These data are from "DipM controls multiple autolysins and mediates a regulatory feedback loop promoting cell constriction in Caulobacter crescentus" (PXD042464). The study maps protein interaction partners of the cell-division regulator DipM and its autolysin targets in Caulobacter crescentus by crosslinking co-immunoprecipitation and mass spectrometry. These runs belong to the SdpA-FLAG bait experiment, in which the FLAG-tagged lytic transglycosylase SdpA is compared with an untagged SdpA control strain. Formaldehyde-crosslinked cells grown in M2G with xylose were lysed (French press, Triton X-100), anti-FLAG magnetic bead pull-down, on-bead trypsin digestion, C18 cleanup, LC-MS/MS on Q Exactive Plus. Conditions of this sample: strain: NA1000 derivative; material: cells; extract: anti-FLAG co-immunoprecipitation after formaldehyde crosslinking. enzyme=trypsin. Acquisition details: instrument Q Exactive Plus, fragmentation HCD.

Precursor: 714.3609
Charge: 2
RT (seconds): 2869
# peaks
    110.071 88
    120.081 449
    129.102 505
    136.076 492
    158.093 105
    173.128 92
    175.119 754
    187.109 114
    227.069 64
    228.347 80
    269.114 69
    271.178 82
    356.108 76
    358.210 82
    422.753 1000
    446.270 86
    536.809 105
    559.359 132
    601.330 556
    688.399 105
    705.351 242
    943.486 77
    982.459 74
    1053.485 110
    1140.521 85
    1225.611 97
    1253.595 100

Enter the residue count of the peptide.
12 amino acid residues.

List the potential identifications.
{"[-17.0265]-QDELDREIASLR": "confident"}

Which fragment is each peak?
175.12,y1 +R
446.27,y4 +ASL
559.36,y5 +I
688.40,y6 +E
422.75,y7++ +R
536.81,y9++ +LD
601.33,y10++ +E
227.07,b2 +[-17.0265]-QD
356.11,b3 +E
982.46,b8
1053.49,b9 +A
1140.52,b10 +S
1253.60,b11 +L
158.09,y1-NH3
271.18,y2-NH3
358.21,y3-NH3
1225.61,a11
705.35,p-H2O++

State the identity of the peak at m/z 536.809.
The peak at m/z 536.809 is assigned to y9++, which represents the last 9 residues (LDREIASLR), charge 2+.